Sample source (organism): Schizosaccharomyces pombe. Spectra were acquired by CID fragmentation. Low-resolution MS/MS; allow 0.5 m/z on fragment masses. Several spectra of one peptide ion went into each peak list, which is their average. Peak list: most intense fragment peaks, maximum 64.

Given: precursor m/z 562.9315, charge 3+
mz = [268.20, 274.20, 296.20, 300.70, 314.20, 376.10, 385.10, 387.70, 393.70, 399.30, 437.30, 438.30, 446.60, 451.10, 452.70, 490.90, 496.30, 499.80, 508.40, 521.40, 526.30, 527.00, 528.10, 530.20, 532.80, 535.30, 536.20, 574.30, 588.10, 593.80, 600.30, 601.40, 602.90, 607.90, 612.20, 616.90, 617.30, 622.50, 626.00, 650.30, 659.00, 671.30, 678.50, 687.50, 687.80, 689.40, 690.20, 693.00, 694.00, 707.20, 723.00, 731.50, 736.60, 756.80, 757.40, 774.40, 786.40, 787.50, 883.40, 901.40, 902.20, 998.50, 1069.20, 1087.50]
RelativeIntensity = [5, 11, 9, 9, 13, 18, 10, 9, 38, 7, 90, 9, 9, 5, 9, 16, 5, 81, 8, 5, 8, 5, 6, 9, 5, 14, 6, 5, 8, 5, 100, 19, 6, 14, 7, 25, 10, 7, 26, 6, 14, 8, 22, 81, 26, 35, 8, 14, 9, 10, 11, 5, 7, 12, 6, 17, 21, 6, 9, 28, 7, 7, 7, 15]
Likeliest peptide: ELAPYDPDWYYVR
Reliability: 99%
Other possibilities: none in contention
Calculated monoisotopic mass: 1685.7726 Da; Intensity explained: 69%
Explained peaks:
274.20  y2
296.20  b3-18
300.70  y4^2+
314.20  b3
393.70  b7^2+
437.30  y3
438.30  y3 isotope
490.90  y7-18^2+
499.80  y7^2+
535.30  b9-18^2+
574.30  b5
600.30  y4
601.40  y4 isotope
616.90  b10-18^2+
626.00  b10^2+
671.30  b6-18
678.50  y10-18^2+
687.50  y10^2+
689.40  b6
707.20  b11^2+
723.00  y11^2+
756.80  b12^2+
786.40  y5 or b7
883.40  b8-18 or y6-18
901.40  y6 or b8
998.50  y7
1087.50  b9